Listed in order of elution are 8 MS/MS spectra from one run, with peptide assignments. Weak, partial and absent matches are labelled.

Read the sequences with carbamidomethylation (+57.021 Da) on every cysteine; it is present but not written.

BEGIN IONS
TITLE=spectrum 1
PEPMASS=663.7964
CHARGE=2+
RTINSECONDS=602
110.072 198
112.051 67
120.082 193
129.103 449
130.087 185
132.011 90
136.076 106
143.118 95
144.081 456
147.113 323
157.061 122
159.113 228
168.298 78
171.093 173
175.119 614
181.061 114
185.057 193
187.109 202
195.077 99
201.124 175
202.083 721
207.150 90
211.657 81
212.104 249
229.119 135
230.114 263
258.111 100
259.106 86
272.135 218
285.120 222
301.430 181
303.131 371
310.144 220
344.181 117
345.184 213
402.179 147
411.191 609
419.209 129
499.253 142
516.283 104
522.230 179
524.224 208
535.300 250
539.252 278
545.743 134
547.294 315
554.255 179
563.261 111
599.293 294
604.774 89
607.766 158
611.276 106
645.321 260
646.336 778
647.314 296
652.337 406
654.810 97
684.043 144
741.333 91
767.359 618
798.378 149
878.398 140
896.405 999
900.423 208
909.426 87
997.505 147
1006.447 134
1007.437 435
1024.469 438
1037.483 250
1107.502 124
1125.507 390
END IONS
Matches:
- SNTQEDIQTM[Dioxidation]K (confidence 90%)
Formula: C51H87N15O24S; Calculated mass: 1325.5769 Da
Peak assignments: y1-18 129.103 | y1-17 130.087 | y1 147.113 | b2-17 185.057 | internal-DI-28 201.124 | b2 202.083 | internal-TQ-18 212.104 | internal-DI 229.119 | internal-TQ 230.114 | internal-QE 258.111 | b3-18 285.120 | b3 303.131 | y2 310.144 | y3 411.191 | y4-17 522.230 | y4 539.252 | y9-18^2 554.255 | y9^2 563.261 | y10-18^2 611.276 | y5 652.337 | y6 767.359 | y7-18 878.398 | y7 896.405 | y8-18 1006.447 | y8-17 1007.437 | y8 1024.469 | y9-18 1107.502 | y9 1125.507

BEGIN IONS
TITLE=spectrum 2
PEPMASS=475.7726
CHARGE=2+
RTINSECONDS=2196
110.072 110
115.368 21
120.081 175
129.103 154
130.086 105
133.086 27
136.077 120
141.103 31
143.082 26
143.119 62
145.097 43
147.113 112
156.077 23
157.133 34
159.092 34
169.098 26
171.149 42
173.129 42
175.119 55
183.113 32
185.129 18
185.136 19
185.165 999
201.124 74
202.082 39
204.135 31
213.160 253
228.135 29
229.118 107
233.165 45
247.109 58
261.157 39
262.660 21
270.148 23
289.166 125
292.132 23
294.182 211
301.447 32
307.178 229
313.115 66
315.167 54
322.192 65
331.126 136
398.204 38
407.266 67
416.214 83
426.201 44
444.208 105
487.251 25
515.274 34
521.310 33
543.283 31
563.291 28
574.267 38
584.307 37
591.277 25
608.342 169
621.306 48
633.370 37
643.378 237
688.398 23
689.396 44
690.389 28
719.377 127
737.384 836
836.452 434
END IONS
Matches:
- IVESNLFK isolated at M+1 (confidence 99%)
Formula: C44H72N10O13; Calculated mass: 948.5280 Da
Peak assignments: immonium F 120.081 | y1-18 129.103 | y1-17 130.086 | y1 147.113 | a2 185.165 | internal-VE-28 201.124 | internal-SN 202.082 | b2 213.160 | internal-NL 228.135 | internal-VE 229.118 | y4^2 261.157 | y2 294.182 | internal-ESN-18 313.115 | internal-SNL 315.167 | internal-ESN 331.126 | y3 407.266 | internal-ESNL 444.208 | y4 521.310 | b5 543.283 | y5 608.342 | y6-18 719.377 | y6 737.384 | y7 836.452

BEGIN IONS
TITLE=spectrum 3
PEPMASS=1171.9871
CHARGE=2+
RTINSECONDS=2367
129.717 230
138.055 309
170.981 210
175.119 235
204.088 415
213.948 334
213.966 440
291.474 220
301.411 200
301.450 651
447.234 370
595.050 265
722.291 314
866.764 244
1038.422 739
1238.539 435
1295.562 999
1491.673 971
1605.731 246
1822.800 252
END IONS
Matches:
- CLSCGCNPVGSLSTQCDNTGR (confidence 90%)
Formula: C88H147N31O36S4; Calculated mass: 2341.9508 Da
Peak assignments: y1 175.119 | y4 447.234 | y6 722.291 | y9 1038.422 | y11 1238.539 | y12 1295.562 | y14 1491.673 | y15 1605.731 | y17 1822.800

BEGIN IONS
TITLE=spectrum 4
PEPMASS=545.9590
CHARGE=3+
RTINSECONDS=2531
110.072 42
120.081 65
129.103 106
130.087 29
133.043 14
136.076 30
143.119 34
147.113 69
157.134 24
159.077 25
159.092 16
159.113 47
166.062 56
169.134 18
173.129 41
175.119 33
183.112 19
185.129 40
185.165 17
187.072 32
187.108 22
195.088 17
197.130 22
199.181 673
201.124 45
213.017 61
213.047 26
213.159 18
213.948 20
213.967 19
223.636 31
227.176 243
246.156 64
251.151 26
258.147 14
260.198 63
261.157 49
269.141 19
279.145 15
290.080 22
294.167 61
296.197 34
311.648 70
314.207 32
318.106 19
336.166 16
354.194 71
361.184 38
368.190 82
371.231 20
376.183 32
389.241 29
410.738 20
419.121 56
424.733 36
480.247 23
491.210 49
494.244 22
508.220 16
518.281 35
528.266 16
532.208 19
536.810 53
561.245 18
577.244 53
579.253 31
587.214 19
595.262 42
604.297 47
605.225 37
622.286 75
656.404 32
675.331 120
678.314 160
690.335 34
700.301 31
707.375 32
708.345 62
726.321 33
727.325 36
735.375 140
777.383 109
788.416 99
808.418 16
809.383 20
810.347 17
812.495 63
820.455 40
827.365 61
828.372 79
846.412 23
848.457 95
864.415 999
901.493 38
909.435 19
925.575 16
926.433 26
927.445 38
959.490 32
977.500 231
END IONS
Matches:
- [Carbamyl]-RHPMGLIIALDDNK (confidence 25%)
- something unlisted (confidence 75%)
Peak assignments: immonium H 110.072 | y1-18 129.103 | y1-17 130.087 | y1 147.113 | y2 261.157 | b5^2 311.648 | b6^2 368.190 | y3 376.183 | b7^2 424.733 | y4 491.210 | y5 604.297 | b5 622.286 | y6 675.331 | a6 707.375 | b6 735.375 | y7 788.416 | b7 848.457 | y8 901.493

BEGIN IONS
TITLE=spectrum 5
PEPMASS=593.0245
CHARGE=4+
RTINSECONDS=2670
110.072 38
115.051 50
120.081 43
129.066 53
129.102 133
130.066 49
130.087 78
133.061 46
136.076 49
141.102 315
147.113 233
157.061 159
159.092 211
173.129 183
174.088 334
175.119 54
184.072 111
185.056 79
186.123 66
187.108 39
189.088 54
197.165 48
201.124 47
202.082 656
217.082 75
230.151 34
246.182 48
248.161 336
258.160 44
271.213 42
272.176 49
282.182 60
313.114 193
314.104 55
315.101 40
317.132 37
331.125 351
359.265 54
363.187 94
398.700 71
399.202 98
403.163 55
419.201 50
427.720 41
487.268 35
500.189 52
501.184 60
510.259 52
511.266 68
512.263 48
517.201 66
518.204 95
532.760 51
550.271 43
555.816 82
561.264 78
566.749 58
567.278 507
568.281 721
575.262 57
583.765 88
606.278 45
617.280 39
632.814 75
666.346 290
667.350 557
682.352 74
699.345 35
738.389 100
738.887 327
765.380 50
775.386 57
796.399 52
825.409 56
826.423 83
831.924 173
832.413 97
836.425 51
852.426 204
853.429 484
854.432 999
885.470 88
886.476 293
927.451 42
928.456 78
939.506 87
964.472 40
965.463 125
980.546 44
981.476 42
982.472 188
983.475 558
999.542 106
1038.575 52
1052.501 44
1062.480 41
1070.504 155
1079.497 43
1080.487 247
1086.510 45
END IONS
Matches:
- SLQESCNGEVSLHCLQDHVR isolated at M+1 (confidence 60%)
- something unlisted (confidence 40%)
Peak assignments: immonium H 110.072 | a2 173.129 | y1 175.119 | b2 201.124 | y8^2 532.760 | y10^2 632.814 | y11^2 682.352 | y13^2 775.386 | y14^2 832.413 | y7 927.451 | y7 M+1 928.456

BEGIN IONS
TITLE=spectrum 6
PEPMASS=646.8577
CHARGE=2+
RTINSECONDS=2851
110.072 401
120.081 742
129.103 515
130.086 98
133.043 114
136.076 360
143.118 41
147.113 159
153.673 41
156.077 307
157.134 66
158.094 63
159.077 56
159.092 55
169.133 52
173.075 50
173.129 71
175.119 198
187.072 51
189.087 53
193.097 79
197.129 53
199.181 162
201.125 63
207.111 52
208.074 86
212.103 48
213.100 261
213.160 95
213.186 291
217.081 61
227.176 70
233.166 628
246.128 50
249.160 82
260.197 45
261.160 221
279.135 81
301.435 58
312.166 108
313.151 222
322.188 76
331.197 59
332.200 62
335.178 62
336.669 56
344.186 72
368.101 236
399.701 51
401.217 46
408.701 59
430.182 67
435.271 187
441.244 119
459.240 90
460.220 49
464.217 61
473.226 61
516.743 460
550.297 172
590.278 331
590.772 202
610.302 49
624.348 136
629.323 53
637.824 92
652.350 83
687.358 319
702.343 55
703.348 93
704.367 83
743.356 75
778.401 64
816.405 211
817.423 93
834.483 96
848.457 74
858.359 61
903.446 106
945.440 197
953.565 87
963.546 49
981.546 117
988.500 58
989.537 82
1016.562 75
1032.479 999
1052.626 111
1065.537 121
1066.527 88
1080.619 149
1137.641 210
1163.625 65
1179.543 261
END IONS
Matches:
- RGIPAEPLFVGH (confidence 50%)
- something unlisted (confidence 50%)
Peak assignments: immonium H 110.072 | immonium F 120.081 | y1 156.077 | y2 213.100 | y3 312.166 | y4 459.240 | b6 624.348 | b7-17 704.367 | b8 834.483 | b9-18 963.546 | b9 981.546 | a10 1052.626 | b10 1080.619 | b11 1137.641

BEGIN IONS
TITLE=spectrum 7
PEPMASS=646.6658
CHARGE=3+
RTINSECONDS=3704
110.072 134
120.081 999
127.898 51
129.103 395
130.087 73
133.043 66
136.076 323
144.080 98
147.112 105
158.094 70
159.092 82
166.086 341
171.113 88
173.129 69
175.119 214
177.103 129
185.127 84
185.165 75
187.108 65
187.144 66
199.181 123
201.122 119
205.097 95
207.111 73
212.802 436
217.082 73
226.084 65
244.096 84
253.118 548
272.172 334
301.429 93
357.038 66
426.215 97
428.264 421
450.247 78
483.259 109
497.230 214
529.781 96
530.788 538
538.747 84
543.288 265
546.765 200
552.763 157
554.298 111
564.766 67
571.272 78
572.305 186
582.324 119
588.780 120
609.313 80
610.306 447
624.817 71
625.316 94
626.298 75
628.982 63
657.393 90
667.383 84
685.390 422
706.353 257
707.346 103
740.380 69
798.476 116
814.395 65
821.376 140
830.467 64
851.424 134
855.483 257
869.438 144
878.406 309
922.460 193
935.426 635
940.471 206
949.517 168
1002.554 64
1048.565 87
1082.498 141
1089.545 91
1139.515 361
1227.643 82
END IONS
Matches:
- KVADASIIGFGGDYDGVPR isolated at M+1 (confidence 99%)
Formula: C86H133N23O28; Calculated mass: 1935.9690 Da
Peak assignments: immonium F 120.081 | immonium Y 136.076 | y1-17 158.094 | internal-VA 171.113 | internal-SI-28 173.129 | y1 175.119 | internal-GF-28 177.103 | internal-SI 201.122 | internal-GF 205.097 | y2 272.172 | y4 428.264 | y5 543.288 | b6-18 554.298 | b6 572.305 | a7 657.393 | b7-18 667.383 | b7 685.390 | y6 706.353 | b8 798.476 | y7 821.376 | b9 855.483 | y8 878.406 | y9 935.426 | b10 1002.554 | y10 1082.498 | y11 1139.515

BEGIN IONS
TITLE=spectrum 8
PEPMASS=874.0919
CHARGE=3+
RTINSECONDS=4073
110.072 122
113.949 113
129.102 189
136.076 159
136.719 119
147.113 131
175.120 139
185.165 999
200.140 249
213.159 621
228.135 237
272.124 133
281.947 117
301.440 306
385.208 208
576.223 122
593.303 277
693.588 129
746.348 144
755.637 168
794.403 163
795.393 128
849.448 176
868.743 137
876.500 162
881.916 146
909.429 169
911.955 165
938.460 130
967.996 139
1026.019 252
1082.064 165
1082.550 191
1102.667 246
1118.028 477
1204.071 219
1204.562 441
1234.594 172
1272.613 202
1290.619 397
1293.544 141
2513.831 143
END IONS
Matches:
- IVGDPFDLNTEQGPQVDEDQFKK isolated at M+1 (confidence 90%)
Formula: C115H175N29O41; Calculated mass: 2618.2500 Da
Peak assignments: y1-18 129.102 | y1 147.113 | a2 185.165 | internal-LN-28 200.140 | b2 213.159 | internal-LN 228.135 | internal-VGD 272.124 | b4 385.208 | y6 794.403 | y15^2 881.916 | y7 909.429 | y16^2 938.460 | y19^2 1118.028 | y11-18 1272.613 | y11 1290.619

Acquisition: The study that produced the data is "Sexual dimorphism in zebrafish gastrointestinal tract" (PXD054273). Derived from Danio rerio. Experimental condition: material: gastrointestinal tract. The protease here was trypsin. Data were collected with HCD fragmentation on Q Exactive HF.